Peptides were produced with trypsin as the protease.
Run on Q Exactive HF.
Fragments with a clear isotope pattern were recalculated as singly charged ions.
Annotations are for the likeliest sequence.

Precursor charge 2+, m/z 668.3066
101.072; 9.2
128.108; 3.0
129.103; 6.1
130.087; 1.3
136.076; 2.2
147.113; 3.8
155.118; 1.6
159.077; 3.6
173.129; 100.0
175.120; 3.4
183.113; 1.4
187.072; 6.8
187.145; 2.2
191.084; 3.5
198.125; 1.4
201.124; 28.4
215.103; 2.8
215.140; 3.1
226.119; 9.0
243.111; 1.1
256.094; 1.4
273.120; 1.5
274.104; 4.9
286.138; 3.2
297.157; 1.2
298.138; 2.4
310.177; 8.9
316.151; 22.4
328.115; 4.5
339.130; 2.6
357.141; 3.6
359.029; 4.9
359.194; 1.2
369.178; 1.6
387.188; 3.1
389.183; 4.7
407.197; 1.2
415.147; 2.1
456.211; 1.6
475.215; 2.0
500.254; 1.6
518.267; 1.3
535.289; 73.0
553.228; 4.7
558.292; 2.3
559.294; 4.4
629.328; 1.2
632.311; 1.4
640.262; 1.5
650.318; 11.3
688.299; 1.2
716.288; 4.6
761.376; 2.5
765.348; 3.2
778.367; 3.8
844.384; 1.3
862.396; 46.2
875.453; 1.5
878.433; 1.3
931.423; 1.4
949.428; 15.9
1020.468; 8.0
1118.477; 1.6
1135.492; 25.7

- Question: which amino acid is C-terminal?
  K, that is, lysine.

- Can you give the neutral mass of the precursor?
  Using (m/z − 1.00728) × 2, the mass is 1334.599 Da.

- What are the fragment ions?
  101.072  Imm-Q
129.103  y1-H2O
130.087  y1-NH3
136.076  Imm-Y
147.113  y1
159.077  AS internal
173.129  a2
183.113  b2-H2O
187.072  DA internal
198.125  PQ-CO internal
201.124  b2
215.103  VD internal
226.119  PQ internal
256.094  DAS-H2O internal
274.104  DAS internal
286.138  VDA internal
298.138  b3-H2O
310.177  y2
316.151  b3
328.115  PDD internal
359.194  a4
369.178  b4-H2O
387.188  b4
389.183  PQY internal
415.147  SPDD internal
456.211  b5-H2O
475.215  y8 2+
518.267  y4-NH3
535.289  y4
553.228  PDDPQ internal
632.311  y5-H2O
650.318  y5
716.288  PDDPQY internal
765.348  y6
844.384  y7-H2O
862.396  y7
931.423  y8-H2O
949.428  y8
1020.468  y9
1135.492  y10

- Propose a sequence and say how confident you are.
  TVDASPDDPQYK (almost certain)

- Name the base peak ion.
  That peak, m/z 173.129, is a2: the first 2 residues (TV), charge 1+, minus CO.

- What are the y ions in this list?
  y1, y2, y4, y5, y6, y7, y8, y9 and y10.

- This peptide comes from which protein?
  Hypervirulence associated protein TUDOR domain-containing protein (SRIMR7_14905, A0ABY3Z0E9), residues 41 to 52.